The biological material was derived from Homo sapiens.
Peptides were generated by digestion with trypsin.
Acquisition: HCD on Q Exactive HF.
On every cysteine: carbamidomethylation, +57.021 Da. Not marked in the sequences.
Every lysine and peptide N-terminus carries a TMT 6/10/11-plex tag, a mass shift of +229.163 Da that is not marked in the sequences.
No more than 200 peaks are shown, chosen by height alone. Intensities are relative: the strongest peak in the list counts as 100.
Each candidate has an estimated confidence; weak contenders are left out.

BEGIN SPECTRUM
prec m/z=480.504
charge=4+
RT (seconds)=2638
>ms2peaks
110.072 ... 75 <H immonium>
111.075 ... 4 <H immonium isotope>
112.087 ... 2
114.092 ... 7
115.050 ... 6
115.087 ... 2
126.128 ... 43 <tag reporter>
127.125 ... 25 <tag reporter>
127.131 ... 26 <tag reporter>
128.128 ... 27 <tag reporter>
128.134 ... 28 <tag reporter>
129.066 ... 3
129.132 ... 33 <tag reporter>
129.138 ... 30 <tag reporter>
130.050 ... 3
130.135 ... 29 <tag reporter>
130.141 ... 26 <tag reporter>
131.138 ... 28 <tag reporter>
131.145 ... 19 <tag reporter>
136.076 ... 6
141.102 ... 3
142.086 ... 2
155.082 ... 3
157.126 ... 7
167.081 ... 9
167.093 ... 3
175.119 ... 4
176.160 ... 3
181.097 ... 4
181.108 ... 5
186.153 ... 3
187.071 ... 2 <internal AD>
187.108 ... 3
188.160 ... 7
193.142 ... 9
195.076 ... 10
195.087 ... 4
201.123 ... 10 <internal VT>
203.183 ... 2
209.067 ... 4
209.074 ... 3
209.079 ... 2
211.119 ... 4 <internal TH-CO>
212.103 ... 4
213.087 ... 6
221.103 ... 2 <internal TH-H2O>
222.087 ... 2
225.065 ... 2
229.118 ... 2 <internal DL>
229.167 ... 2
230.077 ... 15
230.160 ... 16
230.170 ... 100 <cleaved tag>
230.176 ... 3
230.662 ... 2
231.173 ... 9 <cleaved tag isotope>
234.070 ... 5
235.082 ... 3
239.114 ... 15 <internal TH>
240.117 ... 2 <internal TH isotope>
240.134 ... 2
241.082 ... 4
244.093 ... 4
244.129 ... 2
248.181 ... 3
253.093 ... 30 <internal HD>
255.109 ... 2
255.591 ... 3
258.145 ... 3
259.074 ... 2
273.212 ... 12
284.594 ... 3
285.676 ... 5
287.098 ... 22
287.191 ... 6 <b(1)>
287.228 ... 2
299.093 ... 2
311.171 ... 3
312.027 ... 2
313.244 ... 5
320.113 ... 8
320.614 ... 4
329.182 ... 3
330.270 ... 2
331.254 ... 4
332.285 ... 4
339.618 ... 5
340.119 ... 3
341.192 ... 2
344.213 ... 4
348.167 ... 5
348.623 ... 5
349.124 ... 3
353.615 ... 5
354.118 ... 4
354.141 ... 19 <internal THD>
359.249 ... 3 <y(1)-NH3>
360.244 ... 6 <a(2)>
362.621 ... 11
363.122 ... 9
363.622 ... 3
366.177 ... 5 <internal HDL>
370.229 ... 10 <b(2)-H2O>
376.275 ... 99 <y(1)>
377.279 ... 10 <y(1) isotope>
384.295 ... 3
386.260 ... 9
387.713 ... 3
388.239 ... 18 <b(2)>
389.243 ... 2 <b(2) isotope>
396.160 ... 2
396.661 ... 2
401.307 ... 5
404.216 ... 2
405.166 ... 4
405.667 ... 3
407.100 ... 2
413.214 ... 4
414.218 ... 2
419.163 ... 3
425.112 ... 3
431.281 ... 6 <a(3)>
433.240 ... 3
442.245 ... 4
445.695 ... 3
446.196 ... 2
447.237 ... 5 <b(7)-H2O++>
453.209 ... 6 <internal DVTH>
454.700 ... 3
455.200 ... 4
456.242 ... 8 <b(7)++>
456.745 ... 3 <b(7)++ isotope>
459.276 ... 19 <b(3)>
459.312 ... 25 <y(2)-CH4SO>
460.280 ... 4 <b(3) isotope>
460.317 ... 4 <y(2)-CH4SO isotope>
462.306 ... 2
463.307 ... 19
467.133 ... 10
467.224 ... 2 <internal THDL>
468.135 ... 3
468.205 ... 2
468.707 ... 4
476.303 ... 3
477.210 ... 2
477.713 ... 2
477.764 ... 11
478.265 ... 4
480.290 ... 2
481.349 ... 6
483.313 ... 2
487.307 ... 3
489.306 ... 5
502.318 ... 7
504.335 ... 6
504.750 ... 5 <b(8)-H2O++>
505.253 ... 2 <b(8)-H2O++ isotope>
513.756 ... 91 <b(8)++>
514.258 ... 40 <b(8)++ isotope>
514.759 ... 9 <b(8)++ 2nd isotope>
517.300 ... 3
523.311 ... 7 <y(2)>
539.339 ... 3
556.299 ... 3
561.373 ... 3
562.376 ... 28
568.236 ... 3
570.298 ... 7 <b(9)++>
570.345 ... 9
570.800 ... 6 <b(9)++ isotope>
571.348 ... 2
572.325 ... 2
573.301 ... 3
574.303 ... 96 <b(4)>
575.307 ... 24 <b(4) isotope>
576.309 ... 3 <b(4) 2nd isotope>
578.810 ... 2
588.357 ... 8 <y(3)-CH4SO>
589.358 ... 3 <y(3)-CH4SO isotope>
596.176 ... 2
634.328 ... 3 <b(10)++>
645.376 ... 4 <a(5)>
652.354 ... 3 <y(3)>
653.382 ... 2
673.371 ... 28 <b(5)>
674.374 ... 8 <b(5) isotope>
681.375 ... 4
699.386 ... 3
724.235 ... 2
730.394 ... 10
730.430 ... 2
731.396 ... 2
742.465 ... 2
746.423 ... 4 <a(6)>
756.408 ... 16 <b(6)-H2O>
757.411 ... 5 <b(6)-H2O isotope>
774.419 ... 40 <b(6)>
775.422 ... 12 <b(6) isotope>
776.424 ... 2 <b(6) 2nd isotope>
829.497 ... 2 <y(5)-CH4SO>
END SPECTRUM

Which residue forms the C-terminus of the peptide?
Lysine (K)

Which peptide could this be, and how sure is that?
GTADVTHDLQEM[Oxidation]K
Assignment confidence: 0.99